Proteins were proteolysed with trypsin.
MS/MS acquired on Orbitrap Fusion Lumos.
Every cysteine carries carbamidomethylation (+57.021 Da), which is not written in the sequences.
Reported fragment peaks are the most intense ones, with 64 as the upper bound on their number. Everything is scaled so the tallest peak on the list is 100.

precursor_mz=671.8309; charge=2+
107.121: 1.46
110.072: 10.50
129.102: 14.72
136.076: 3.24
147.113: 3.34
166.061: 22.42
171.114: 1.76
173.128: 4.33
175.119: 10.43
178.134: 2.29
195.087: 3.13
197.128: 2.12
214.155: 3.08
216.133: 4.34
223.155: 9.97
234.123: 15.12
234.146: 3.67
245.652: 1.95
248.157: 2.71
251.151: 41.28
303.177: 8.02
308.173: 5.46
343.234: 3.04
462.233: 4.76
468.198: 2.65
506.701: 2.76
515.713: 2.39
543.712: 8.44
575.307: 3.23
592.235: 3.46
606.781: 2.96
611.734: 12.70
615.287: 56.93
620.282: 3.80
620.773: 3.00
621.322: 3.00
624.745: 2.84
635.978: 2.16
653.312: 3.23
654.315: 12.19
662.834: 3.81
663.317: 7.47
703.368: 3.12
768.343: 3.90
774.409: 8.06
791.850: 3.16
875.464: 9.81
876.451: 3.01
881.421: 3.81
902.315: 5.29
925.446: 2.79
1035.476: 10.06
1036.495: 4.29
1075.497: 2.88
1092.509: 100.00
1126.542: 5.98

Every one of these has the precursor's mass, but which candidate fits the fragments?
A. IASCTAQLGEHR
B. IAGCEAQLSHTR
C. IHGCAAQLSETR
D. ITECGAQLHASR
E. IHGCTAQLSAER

Answer: E
Series b and y, matched ions: 2 for A, 2 for B, 8 for C, 2 for D and 14 for E.

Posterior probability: 99%
Fragment annotation: {"110.072": "H immonium", "175.119": "y1", "195.087": "int. HG", "223.155": "a2", "251.151": "b2", "308.173": "b3", "462.233": "y4", "468.198": "b4", "575.307": "y5", "606.781": "y11-NH3^2", "615.287": "y11^2", "662.834": "precursor-H2O^2", "663.317": "precursor-NH3^2", "703.368": "y6", "768.343": "b7", "774.409": "y7", "875.464": "y8", "881.421": "b8", "1035.476": "y9", "1075.497": "y10-NH3", "1092.509": "y10"}